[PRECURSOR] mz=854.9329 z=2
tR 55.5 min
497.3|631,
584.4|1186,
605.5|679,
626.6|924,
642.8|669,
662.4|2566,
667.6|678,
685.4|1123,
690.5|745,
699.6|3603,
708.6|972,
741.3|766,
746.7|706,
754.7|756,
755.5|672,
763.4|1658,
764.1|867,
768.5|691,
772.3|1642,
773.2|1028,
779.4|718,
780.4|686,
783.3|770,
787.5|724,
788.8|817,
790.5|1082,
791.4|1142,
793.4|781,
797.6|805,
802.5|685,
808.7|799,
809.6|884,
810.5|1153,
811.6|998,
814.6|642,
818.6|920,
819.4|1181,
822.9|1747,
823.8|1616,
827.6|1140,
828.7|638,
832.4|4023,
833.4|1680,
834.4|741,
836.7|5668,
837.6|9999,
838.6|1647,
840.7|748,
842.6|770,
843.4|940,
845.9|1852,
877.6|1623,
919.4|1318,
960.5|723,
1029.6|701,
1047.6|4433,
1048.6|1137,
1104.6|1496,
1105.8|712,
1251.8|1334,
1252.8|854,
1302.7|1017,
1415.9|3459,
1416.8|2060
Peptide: LPPFETFSQGPTLQF [firm, 99%]
PTMs: none; Elemental formula: C82H117N17O23; Calculated mass: 1707.8508 Da; Matched intensity: 36%; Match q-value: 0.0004; Protein match: Polycomb protein SUZ12 (SUZ12, Q15022); Protein positions: 343-357; Neutral mass: 1707.851 Da; Termini: one end was not made by the enzyme
Fragment assignments:
605.5: y5
662.4: y6
790.5: y7
877.6: y8
584.4: b5
685.4: b6
832.4: b7
919.4: b8
1047.6: b9
1104.6: b10
1302.7: b12
1415.9: b13
667.6: b6-18
814.6: b7-18
1029.6: b9-18
845.9: prec-18^2+
833.4: b7 isotope
1048.6: b9 isotope
1416.8: b13 isotope

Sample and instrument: Sampled organism(s): Homo sapiens. The sample: strain: HEK293T; material: cells; treatment: bait: MALAT1-targeting guide RNA; method: CARPID proximity labelling, LC-MS/MS. Digestion: trypsin. The fragment scans are low resolution (about ±0.5 m/z).